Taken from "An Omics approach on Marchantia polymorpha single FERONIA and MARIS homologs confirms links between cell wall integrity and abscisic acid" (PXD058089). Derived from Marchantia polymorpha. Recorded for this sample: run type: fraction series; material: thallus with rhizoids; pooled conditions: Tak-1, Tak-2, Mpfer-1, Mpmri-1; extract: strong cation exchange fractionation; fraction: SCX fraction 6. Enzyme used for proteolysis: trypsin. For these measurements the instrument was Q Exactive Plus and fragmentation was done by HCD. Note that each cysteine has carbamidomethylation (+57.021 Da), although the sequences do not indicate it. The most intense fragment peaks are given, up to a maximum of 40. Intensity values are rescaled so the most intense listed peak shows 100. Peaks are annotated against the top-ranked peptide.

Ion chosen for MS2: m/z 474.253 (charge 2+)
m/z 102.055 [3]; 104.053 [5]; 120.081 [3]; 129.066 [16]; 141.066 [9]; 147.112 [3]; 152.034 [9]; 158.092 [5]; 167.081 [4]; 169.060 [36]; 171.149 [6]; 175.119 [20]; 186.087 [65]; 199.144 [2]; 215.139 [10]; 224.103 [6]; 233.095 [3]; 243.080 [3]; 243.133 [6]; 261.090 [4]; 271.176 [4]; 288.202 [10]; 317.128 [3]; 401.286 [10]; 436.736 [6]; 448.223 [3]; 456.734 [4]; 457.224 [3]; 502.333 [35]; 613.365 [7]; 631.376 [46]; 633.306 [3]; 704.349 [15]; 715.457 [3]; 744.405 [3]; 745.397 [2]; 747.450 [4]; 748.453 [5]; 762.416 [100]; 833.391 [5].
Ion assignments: 102.055 Imm-E, 104.053 Imm-M, 158.092 a2, 169.060 b2-NH3, 175.119 y1, 186.087 b2, 215.139 int. TL, 233.095 int. ME-CO, 243.080 int. ME-H2O, 261.090 int. ME, 271.176 y2-NH3, 288.202 y2, 317.128 b3, 401.286 y3, 436.736 y7-H2O(2+), 502.333 y4, 613.365 y5-H2O, 631.376 y5, 744.405 y6-H2O, 745.397 y6-NH3, 762.416 y6
Top candidate: GQMETLLR (prob. 99%)
PTMs: none; Observed mass: 946.491 Da; Order taken from the database: G1-Q2